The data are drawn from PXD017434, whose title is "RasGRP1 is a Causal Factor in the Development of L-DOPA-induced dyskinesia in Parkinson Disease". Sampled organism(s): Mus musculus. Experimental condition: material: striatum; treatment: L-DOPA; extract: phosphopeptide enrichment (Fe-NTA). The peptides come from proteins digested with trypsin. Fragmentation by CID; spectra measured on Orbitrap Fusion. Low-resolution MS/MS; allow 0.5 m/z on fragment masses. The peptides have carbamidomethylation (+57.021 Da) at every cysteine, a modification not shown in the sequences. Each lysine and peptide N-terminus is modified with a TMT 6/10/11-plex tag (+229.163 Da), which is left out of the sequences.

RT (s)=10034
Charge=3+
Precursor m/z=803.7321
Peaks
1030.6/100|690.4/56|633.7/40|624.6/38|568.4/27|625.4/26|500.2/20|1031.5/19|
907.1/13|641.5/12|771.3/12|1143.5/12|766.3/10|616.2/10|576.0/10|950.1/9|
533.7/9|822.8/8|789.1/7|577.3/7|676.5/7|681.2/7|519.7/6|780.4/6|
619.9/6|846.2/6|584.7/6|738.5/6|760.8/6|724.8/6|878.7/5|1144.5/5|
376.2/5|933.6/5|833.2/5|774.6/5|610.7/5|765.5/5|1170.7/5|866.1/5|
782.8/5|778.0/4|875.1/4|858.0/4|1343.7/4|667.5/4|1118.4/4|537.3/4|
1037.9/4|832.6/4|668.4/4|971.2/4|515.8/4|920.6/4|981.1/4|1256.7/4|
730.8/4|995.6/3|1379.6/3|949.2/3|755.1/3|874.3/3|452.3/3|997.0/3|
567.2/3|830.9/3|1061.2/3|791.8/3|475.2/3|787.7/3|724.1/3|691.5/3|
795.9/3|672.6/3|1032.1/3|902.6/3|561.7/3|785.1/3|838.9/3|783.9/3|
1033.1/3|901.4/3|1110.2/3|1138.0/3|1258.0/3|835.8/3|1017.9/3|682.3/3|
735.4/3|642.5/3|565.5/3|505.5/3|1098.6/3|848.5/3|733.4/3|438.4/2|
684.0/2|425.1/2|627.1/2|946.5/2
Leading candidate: SNS[Phospho]PAHYSLLPSLQMDALR
Reliability: 75%
Alternative assignments: S[Phospho]NSPAHYSLLPSLQMDALR [20%]
These differ only in where the modification sits.
Protein: Connector enhancer of kinase suppressor of ras 2 (Cnksr2, Q80YA9)
Protein's organism: Mus musculus
Observed mass: 2408.174 Da
Assigned peaks for the leading candidate: b3-H3PO4 at 500.2, b7 2+ at 533.7, b8-H2O 2+ at 568.4, b9-H2O 2+ at 624.6, b9 2+ at 633.7, b10-H3PO4 2+ at 641.5, b10 2+ at 690.4, b5 at 766.3, precursor-H3PO4 3+ at 771.3, y8 at 933.6, y9 at 1030.6, y9 isotope at 1031.5, y10 at 1143.5, y10 isotope at 1144.5, y11 at 1256.7, y12 at 1343.7